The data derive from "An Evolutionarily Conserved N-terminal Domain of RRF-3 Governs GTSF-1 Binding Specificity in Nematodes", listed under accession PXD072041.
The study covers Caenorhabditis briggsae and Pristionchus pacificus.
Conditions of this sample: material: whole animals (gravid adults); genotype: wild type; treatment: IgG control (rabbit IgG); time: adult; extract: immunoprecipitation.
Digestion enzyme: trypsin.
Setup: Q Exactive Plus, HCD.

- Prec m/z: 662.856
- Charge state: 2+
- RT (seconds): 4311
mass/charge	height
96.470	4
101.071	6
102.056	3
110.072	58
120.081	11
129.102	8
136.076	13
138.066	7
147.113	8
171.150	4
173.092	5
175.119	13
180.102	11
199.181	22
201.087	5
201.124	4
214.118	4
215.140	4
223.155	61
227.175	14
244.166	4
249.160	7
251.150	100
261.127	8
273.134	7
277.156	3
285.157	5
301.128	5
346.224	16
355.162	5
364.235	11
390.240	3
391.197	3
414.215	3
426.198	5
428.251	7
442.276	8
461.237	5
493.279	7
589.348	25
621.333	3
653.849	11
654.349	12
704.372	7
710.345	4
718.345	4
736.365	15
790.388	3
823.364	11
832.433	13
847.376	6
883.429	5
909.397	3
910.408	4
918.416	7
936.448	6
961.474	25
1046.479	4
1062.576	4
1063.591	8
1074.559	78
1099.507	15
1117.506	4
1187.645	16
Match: HLLEQDFPGIR
Estimated probability: 0.99
Elemental formula: C60H93N17O17
Cleavages seen: 8 of 10
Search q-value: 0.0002
From protein: Rme-1 (WBGene00115983, A0A2A6C956)
Protein positions: 113-123
Protein's organism: Pristionchus pacificus
Observed mass: 1323.697 Da
Order taken from the database: P8-I10
Matched peaks: immonium Q = 101.071, immonium E = 102.056, immonium H = 110.072, immonium F = 120.081, y_1 = 175.119, internal-LL-CO = 199.181, a_2 = 223.155, internal-LL = 227.175, b_2 = 251.150, b_3-H2O = 346.224, b_3 = 364.235, y_4 = 442.276, b_4 = 493.279, y_5 = 589.348, b_5 = 621.333, precursor-H2O^2 = 653.849, precursor-NH3^2 = 654.349, y_6 = 704.372, b_6 = 736.365, y_7 = 832.433, b_7 = 883.429, y_8 = 961.474, y_9 = 1074.559, y_10 = 1187.645